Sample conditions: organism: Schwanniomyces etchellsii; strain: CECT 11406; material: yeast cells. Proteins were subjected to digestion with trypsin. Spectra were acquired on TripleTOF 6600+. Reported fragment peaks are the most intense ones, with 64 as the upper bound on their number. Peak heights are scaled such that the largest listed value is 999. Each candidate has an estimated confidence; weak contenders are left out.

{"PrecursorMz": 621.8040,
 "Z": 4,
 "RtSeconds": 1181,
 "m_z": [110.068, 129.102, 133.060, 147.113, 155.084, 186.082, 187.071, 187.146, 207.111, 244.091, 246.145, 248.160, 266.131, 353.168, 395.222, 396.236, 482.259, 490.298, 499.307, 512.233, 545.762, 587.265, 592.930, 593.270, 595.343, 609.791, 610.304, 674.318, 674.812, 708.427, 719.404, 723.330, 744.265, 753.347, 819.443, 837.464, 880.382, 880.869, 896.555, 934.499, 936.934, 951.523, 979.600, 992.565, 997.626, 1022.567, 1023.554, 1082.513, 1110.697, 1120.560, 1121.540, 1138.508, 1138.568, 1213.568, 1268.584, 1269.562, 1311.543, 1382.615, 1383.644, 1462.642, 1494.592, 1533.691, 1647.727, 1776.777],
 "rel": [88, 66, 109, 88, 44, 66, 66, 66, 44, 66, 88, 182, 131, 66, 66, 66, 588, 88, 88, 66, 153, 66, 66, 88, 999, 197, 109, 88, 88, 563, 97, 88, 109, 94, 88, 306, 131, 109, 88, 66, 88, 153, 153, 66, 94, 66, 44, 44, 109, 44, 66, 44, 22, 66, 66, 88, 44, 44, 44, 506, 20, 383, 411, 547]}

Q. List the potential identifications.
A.
* HQSLPRPC(cam)NQEDANELISFTK (prob. 0.99)

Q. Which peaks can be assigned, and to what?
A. 595.343 [y5] | 482.259 [y4] | 708.427 [y6] | 1776.777 [b15] | 1462.642 [b12] | 1647.727 [b14] | 1533.691 [b13] | 837.464 [y7] | 609.791 [b10(2+)] | 248.160 [y2] | 545.762 [b9(2+)] | 951.523 [y8] | 880.382 [b15-17(2+)] | 744.265 [int. PC(cam)NQED] | 719.404 [b6] | 753.347 [int. PRPC(cam)NQ] | 147.113 [y1] | 674.318 [b11(2+)] | 936.934 [b16-17(2+)] | 129.102 [y1-18] | 187.071 [int. DA] | 244.091 [int. NE] | 395.222 [y3] | 592.930 [b15(3+)] | 934.499 [y8-17] | 1022.567 [y9] | 1120.560 [y10-17]

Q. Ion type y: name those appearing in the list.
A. y1, y2, y3, y4, y5, y6, y7, y8 and y9.

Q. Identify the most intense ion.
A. Identity of m/z 595.343: y5 - the last 5 residues (ISFTK), charge 1+.

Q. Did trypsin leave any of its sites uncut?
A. No missed sites.